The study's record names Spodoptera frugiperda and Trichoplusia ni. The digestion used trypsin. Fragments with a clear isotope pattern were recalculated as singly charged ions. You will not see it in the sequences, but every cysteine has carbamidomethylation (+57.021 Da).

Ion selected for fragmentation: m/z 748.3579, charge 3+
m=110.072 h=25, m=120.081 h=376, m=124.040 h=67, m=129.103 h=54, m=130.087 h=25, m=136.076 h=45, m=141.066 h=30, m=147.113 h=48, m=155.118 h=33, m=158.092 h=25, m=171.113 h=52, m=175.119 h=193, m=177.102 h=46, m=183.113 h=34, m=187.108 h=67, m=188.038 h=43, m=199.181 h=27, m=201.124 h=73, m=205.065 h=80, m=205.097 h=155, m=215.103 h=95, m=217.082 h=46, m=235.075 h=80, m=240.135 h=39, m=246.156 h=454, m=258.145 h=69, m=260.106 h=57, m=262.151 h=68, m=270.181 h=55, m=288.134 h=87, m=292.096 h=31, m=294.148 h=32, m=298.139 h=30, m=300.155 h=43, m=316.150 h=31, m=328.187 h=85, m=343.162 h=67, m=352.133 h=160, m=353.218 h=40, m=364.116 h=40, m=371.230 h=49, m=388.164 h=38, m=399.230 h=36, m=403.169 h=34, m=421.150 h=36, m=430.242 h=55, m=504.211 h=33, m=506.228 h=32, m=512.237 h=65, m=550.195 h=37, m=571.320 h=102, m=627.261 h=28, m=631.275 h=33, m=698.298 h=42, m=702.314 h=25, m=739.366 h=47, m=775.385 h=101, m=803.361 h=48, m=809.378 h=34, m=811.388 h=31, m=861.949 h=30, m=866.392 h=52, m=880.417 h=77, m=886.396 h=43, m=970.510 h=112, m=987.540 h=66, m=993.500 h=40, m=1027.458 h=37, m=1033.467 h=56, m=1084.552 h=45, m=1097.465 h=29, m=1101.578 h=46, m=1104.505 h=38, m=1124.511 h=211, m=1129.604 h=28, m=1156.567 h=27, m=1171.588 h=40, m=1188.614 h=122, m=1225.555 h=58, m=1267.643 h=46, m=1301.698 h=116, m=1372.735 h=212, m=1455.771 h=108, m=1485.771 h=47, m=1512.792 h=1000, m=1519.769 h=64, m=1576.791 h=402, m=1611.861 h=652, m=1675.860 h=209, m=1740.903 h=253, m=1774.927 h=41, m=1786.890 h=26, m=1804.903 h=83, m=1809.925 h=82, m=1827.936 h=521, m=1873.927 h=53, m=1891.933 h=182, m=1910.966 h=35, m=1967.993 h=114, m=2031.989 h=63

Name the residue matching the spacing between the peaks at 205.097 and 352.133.
Delta = 147.036; match: methionine (M) with oxidation (residue mass 147.035).

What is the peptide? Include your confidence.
{"FGM[Oxidation]SEVGM[Oxidation]ALSNPYRPVEAR": "99%"}

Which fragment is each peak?
1512.792 is y14-CH4SO; 1611.861 is y15-CH4SO; 1827.936 is y17-CH4SO; 246.156 is y2; 1576.791 is y14; 120.081 is imm F; 1740.903 is y16-CH4SO; 1372.735 is y12; 1675.860 is y15; 175.119 is y1; 1891.933 is y17; 352.133 is b3; 205.097 is b2; 1188.614 is y10; 1301.698 is y11; 970.510 is y8-NH3; 1455.771 is y13-CH4SO; 571.320 is y5; 288.134 is b3-CH4SO; 1804.903 is y16; 987.540 is y8; 1519.769 is y13; 2031.989 is y19-CH4SO; 1873.927 is y17-H2O; 1101.578 is y9; 177.102 is a2; 1084.552 is y9-NH3; 136.076 is imm Y; 300.155 is int. VEA; 1171.588 is y10-NH3; 364.116 is int. M[Oxidation]SE; 550.195 is b5-H2O; 421.150 is b4-H2O; 504.211 is b5-CH4SO; 316.150 is int. SEV; 292.096 is int. GM[Oxidation]S; 298.139 is int. SEV-H2O; 1786.890 is y16-H2O; 158.092 is y1-NH3

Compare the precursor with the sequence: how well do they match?
The error is +0.4 ppm, given a calculated m/z of 748.3576.

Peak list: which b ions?
b2 and b3.

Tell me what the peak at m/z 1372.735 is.
Ion y12 is the peak at m/z 1372.735: the last 12 residues (ALSNPYRPVEAR), charge 1+.

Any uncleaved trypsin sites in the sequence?
No site was missed.